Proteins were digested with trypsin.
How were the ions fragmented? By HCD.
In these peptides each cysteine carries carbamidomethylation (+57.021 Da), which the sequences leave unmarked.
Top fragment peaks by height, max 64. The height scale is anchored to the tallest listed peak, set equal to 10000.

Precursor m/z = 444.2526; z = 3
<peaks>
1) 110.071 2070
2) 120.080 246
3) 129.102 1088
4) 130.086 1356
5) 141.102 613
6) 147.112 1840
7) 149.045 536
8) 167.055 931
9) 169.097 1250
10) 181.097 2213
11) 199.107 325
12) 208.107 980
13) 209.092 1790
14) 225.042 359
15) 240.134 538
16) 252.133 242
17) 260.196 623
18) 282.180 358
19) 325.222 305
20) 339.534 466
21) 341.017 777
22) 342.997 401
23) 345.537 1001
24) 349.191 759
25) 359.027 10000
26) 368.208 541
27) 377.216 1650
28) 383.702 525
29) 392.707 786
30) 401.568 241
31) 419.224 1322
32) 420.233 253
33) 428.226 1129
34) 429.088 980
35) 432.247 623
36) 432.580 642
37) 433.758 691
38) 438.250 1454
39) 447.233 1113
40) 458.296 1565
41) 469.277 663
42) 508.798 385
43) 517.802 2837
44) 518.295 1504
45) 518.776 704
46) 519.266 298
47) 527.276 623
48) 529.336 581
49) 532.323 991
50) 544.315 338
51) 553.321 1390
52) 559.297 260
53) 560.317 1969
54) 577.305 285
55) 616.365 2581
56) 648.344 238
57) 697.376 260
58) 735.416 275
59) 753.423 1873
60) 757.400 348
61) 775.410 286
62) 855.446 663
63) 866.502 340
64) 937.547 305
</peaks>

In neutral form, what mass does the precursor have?
In daltons, 1329.736, from (m/z − 1.00728) × 3.

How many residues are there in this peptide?
It has 13 residues.

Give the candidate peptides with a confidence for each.
QPAPAIHSAPTIK
How sure: high, 99%

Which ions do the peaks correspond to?
517.802  y(10)++
616.365  y(6)+
181.097  internal-PT-H2O
110.071  imm. H
560.317  b(6)-H2O+
753.423  y(7)+
147.112  y(1)+
209.092  b(2)-NH3+
377.216  y(7)++
458.296  y(4)+
438.250  parent-H2O+++
553.321  y(11)++
130.086  y(1)-NH3+
169.097  internal-PA
428.226  b(9)-H2O++
447.233  b(5)-H2O+
129.102  y(1)-H2O+
345.537  y(10)+++
208.107  b(2)-H2O+
392.707  b(8)-H2O++
349.191  b(7)-H2O++
433.758  y(8)++
469.277  y(9)++
855.446  b(9)-H2O+
527.276  b(11)-H2O++
260.196  y(2)+
141.102  internal-PA-CO
529.336  y(5)+
368.208  y(7)-H2O++
240.134  internal-APA
508.798  y(10)-H2O++
282.180  internal-PAI
866.502  y(8)+
544.315  y(11)-H2O++
199.107  internal-PT
937.547  y(9)+
577.305  internal-PAIHSA
735.416  y(7)-H2O+
697.376  b(7)-H2O+
401.568  y(12)+++